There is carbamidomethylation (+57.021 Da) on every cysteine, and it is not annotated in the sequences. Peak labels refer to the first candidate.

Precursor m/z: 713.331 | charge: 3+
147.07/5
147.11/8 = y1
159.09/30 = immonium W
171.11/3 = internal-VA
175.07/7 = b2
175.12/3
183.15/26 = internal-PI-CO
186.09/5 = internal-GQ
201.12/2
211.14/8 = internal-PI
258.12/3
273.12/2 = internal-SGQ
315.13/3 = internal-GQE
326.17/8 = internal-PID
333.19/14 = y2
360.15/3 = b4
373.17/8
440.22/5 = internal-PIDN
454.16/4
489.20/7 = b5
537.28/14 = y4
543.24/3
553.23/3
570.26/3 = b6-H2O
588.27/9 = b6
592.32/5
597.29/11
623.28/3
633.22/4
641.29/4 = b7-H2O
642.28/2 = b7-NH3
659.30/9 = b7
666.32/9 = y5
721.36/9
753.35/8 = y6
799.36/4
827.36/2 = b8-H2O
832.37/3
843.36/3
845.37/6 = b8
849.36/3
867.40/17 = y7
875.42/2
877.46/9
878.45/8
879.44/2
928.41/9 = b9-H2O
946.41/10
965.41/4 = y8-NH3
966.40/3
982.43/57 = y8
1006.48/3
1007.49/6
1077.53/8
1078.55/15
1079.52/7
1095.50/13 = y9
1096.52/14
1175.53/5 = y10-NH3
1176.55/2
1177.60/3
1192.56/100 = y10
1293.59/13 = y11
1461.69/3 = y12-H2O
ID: SSGQEVAWTPIDNSEGFWK (almost certain, 99%)
Modifications: none
Elemental formula: C96H136N24O32
Theoretical neutral mass: 2136.9752 Da
Bond coverage: 15 of 18
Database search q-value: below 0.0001
Source protein: Peptidase A1 domain-containing protein (SMACR_07843, A0A8S8ZLD4)
Location: 293-311
Protein's organism: Sordaria macrospora

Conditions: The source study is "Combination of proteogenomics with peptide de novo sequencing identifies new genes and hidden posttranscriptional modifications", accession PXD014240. Material from Sordaria macrospora was analysed. Sample conditions: strain: R19027 (wild type); genotype: wild type; genome: PRJNA391581; material: mycelium; time: 7 days; medium: BMM liquid medium; method: trypsin digestion, pH 8. Digest: trypsin.